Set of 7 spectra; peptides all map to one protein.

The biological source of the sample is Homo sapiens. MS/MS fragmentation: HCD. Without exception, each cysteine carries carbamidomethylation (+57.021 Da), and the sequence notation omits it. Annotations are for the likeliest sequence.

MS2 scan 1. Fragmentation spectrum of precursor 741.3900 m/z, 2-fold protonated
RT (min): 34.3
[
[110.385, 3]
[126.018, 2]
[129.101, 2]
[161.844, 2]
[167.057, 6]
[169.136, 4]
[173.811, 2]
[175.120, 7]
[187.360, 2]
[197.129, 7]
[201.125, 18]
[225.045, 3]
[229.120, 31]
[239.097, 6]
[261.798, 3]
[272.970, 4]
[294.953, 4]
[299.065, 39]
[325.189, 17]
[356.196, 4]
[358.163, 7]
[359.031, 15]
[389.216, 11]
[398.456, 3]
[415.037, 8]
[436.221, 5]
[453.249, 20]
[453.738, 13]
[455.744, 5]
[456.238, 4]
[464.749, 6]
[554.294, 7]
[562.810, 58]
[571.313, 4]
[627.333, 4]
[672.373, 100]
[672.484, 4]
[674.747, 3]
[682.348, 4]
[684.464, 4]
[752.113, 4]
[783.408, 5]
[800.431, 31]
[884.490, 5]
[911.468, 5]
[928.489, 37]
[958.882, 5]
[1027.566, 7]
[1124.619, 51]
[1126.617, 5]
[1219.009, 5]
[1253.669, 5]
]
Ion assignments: y1 at 175.120; y3 at 389.216; y6 at 672.373; y7 at 800.431; y8 at 928.489; y8 2+ at 464.749; y9 at 1027.566; y10 at 1124.619; y10 2+ at 562.810; y11 at 1253.669; y11 2+ at 627.333; b2 at 229.120; b3 at 358.163; b6 at 682.348; y7-NH3 at 783.408; y8-NH3 at 911.468; y8-H2O 2+ at 455.744; y8-NH3 2+ at 456.238; y10-NH3 2+ at 554.294; a2 at 201.125; int(PV-CO) at 169.136; int(PV) at 197.129; int(PVQ) at 325.189; int(VQQ) at 356.196; int(PVQQ) at 453.249
Putative peptide: VEEPVQQPSVVDR (prob. 0.90)

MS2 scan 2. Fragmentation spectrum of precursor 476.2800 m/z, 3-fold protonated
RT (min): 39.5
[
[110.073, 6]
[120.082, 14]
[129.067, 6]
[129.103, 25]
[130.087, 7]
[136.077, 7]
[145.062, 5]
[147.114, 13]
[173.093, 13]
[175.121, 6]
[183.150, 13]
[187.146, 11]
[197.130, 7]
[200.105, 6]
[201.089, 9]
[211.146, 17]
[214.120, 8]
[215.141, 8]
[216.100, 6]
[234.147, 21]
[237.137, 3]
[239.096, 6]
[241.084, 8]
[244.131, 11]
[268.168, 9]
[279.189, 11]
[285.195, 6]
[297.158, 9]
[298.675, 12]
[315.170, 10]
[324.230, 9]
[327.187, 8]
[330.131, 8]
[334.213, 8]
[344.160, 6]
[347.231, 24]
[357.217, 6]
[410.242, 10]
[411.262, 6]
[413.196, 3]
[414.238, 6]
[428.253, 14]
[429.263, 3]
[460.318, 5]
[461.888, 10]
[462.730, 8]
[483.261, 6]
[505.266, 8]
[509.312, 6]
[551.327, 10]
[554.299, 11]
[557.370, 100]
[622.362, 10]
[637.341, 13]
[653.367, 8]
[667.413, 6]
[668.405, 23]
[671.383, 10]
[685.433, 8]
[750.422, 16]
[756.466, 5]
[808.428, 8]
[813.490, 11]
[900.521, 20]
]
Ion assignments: y1 at 147.114; y2 at 234.147; y3 at 347.231; y4 at 460.318; y5 at 557.370; y5 2+ at 279.189; y6 at 685.433; y7 at 756.466; y8 at 813.490; y9 at 900.521; b2 at 215.141; b4 at 357.217; b5 at 428.253; b8 at 671.383; y1-H2O at 129.103; y1-NH3 at 130.087; y6-H2O at 667.413; y6-NH3 at 668.405; y6-H2O 2+ at 334.213; b2-H2O at 197.130; b3-H2O at 268.168; b5-H2O at 410.242; b6-H2O at 509.312; b8-H2O at 653.367; a2 at 187.146; int(GA) at 129.067; int(SG) at 145.062; int(TA) at 173.093; int(PI-CO) at 183.150; int(AQ) at 200.105; int(PI) at 211.146; int(AAA) at 214.120; int(SGA) at 216.100; int(TAA) at 244.131; int(AQP) at 297.158; int(TAAA) at 315.170; int(PIL) at 324.230; int(SGAQ) at 344.160; int(PILS) at 411.262
Putative peptide: LTAAAVSGAQPILSK (prob. 0.99)

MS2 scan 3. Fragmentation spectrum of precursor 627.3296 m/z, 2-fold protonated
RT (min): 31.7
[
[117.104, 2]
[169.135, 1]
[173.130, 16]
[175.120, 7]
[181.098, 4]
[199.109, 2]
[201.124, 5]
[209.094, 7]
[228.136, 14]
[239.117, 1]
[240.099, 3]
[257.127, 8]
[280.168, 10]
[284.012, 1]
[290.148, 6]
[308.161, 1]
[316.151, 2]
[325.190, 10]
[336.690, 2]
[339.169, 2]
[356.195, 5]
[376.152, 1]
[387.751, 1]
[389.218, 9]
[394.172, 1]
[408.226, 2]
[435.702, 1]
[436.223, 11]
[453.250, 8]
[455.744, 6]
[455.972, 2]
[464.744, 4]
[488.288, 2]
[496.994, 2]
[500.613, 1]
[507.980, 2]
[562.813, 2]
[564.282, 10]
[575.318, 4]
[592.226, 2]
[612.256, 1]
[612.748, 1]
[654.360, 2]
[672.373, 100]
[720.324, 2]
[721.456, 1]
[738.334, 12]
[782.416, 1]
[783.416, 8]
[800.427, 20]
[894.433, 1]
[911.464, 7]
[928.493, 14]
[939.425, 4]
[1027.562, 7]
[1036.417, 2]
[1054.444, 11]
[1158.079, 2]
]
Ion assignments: y1 at 175.120; y2 at 290.148; y3 at 389.218; y4 at 488.288; y5 at 575.318; y6 at 672.373; y6 2+ at 336.690; y7 at 800.427; y8 at 928.493; y9 at 1027.562; y10 2+ at 562.813; y6-H2O at 654.360; y7-H2O at 782.416; y8-NH3 at 911.464; y8-H2O 2+ at 455.744; b2-H2O at 209.094; b3-H2O at 308.161; b4-H2O at 436.223; b5-H2O at 564.282; a2 at 199.109; int(VQ) at 228.136; int(QQ) at 257.127; int(PVQ) at 325.190; int(VQQ) at 356.195; int(PVQQ) at 453.250
Putative peptide: EPVQQPSVVDR (prob. 0.99)

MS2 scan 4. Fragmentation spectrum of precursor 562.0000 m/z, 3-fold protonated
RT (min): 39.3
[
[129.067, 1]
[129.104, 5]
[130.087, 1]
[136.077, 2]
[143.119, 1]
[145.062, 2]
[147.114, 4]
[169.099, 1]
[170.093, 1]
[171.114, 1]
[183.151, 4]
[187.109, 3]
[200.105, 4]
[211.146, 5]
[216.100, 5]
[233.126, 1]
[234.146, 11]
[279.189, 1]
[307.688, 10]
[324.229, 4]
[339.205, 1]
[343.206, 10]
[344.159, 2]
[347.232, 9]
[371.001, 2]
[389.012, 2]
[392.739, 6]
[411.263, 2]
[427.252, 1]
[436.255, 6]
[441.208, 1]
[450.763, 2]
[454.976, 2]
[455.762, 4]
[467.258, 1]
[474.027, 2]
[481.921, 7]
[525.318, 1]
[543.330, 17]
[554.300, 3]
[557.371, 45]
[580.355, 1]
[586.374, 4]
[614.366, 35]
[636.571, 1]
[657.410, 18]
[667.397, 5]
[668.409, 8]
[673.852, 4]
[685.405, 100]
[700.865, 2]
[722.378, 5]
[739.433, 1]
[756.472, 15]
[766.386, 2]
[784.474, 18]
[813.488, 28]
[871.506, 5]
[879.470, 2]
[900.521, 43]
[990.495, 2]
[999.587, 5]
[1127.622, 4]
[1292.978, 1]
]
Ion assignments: y1 at 147.114; y2 at 234.146; y3 at 347.232; y5 at 557.371; y5 2+ at 279.189; y7 at 756.472; y8 at 813.488; y9 at 900.521; y9 2+ at 450.763; y10 at 999.587; b5 at 543.330; b6 at 614.366; b6 2+ at 307.688; b7 at 685.405; b7 2+ at 343.206; b8 at 784.474; b8 2+ at 392.739; b9 at 871.506; b9 2+ at 436.255; b12 at 1127.622; y1-H2O at 129.104; y1-NH3 at 130.087; y6-NH3 at 668.409; y7-NH3 at 739.433; b5-H2O at 525.318; b7-H2O at 667.397; b9-H2O 2+ at 427.252; b10-H2O 2+ at 455.762; a6 at 586.374; a7 at 657.410; int(GA) at 129.067; int(AV-CO) at 143.119; int(SG) at 145.062; int(VS-H2O) at 169.099; int(AV) at 171.114; int(PI-CO) at 183.151; int(VS) at 187.109; int(AQ) at 200.105; int(PI) at 211.146; int(SGA) at 216.100; int(PIL) at 324.229; int(QPI) at 339.205; int(SGAQ) at 344.159; int(PILS) at 411.263
Putative peptide: RTLTAAAVSGAQPILSK (prob. 0.99)

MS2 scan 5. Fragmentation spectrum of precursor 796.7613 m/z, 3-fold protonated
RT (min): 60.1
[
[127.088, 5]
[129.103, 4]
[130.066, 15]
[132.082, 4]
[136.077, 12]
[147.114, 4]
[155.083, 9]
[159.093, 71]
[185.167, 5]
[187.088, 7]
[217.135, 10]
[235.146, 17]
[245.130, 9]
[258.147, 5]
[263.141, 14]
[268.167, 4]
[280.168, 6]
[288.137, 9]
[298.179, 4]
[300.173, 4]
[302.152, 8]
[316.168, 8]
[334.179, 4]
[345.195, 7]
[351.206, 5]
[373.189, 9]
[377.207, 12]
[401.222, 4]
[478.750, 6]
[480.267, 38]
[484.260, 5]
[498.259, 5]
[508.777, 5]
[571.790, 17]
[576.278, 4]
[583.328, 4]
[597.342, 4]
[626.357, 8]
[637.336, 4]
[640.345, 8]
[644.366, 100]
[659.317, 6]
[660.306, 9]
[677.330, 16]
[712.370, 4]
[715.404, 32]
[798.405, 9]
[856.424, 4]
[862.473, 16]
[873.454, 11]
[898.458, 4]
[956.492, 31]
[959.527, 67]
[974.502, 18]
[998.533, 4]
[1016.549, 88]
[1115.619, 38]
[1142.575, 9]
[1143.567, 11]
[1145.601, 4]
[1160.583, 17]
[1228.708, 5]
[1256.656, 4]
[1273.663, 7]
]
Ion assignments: y1 at 147.114; y3 at 377.207; y6 at 644.366; y7 at 715.404; y8 at 862.473; y9 at 959.527; y9 2+ at 480.267; y10 at 1016.549; y10 2+ at 508.777; y11 at 1115.619; y12 at 1228.708; b2 at 263.141; b3 at 334.179; b5 at 576.278; b6 at 677.330; b8 at 873.454; b9 at 974.502; b10 at 1160.583; b11 at 1273.663; y1-H2O at 129.103; y2-H2O at 258.147; y6-H2O at 626.357; y10-H2O at 998.533; b2-H2O at 245.130; b3-H2O at 316.168; b6-H2O at 659.317; b6-NH3 at 660.306; b8-NH3 at 856.424; b9-H2O at 956.492; b10-H2O at 1142.575; a2 at 235.146; int(GP-CO) at 127.088; int(GP) at 155.083; int(PGI) at 268.167; int(TPV-H2O) at 280.168; int(TW) at 288.137; int(TPV) at 298.179; int(WL) at 300.173; int(GPF) at 302.152; int(GPFA) at 373.189; int(TWL) at 401.222; int(PVTW) at 484.260; int(PGITE) at 498.259; int(PFAPGI) at 583.328; int(PVTWL) at 597.342; imm. Y at 136.077; imm. W at 159.093
Putative peptide: YVAQNTPVTWLVGPFAPGITEK (prob. 0.99)

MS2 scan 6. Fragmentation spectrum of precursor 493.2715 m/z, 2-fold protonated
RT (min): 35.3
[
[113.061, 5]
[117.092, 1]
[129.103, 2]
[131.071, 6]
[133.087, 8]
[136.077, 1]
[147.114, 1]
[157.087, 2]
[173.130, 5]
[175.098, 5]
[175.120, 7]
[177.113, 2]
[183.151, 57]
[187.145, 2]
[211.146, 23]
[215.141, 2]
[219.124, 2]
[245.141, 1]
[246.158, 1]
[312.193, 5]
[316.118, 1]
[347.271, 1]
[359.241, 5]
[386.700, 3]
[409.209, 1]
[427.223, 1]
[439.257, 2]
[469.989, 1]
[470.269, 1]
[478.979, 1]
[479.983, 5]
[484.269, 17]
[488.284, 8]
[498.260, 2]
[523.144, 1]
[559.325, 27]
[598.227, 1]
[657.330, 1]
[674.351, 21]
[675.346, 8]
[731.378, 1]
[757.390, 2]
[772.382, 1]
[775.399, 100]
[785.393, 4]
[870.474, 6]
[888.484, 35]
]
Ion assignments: y1 at 175.120; y2 at 246.158; y3 at 359.241; y4 at 488.284; y5 at 559.325; y6 at 674.351; y7 at 775.399; y8 at 888.484; b2 at 211.146; b3 at 312.193; b4 at 427.223; b5 at 498.260; y4-H2O at 470.269; y6-NH3 at 657.330; y7-H2O at 757.390; y8-H2O at 870.474; b4-H2O at 409.209; a2 at 183.151; parent-H2O 2+ at 484.269; int(LT-CO) at 187.145; int(LT) at 215.141; int(DAE) at 316.118
Putative peptide: PLTDAELAR (prob. 0.99)

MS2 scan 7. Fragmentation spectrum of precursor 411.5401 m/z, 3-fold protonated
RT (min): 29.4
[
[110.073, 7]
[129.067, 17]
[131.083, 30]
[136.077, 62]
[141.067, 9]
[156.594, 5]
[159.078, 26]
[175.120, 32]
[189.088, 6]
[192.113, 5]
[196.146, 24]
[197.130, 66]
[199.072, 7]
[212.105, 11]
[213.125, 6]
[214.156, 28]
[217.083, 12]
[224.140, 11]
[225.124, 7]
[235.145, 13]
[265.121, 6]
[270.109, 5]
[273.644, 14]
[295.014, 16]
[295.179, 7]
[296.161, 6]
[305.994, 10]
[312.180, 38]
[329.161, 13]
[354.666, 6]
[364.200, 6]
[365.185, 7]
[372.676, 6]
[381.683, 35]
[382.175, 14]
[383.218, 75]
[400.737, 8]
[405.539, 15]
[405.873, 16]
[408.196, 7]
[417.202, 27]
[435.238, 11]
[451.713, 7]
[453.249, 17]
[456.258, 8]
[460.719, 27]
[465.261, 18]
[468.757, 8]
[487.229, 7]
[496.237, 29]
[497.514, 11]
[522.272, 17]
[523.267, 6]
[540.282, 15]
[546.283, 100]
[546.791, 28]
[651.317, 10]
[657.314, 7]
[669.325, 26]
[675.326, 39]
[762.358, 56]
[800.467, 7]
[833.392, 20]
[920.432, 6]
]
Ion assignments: y1 at 175.120; y2 at 312.180; y2 2+ at 156.594; y3 at 383.218; y3 2+ at 192.113; y4 at 546.283; y4 2+ at 273.644; y5 at 675.326; y6 at 762.358; y6 2+ at 381.683; y7 at 833.392; y7 2+ at 417.202; y8 at 920.432; y8 2+ at 460.719; y9 2+ at 496.237; y5-H2O at 657.314; y5-H2O 2+ at 329.161; y6-H2O 2+ at 372.676; y7-H2O 2+ at 408.196; y8-H2O 2+ at 451.713; y9-H2O 2+ at 487.229; b2-H2O at 224.140; b2-NH3 at 225.124; b3-H2O at 295.179; b3-NH3 at 296.161; b5-H2O at 453.249; b6-H2O at 540.282; b7-H2O at 669.325; a2 at 214.156; parent-H2O 3+ at 405.539; int(AS-CO) at 131.083; int(AS-H2O) at 141.067; int(AS) at 159.078; int(SE-CO) at 189.088; int(SE-H2O) at 199.072; int(SE) at 217.083; imm. H at 110.073; imm. Y at 136.077; parent-H2O 3+ 13C at 405.873
Putative peptide: QIASASEYAHR (prob. 0.99)

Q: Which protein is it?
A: Perilipin-3 (PLIN3, O60664).

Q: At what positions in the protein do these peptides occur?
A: VEEPVQQPSVVDR (16-28), EPVQQPSVVDR (18-28), RTLTAAAVSGAQPILSK (68-84), LTAAAVSGAQPILSK (70-84), QIASASEYAHR (88-98), PLTDAELAR (205-213), YVAQNTPVTWLVGPFAPGITEK (407-428).

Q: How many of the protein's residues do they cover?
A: Of 434 residues, they cover 72 (17%).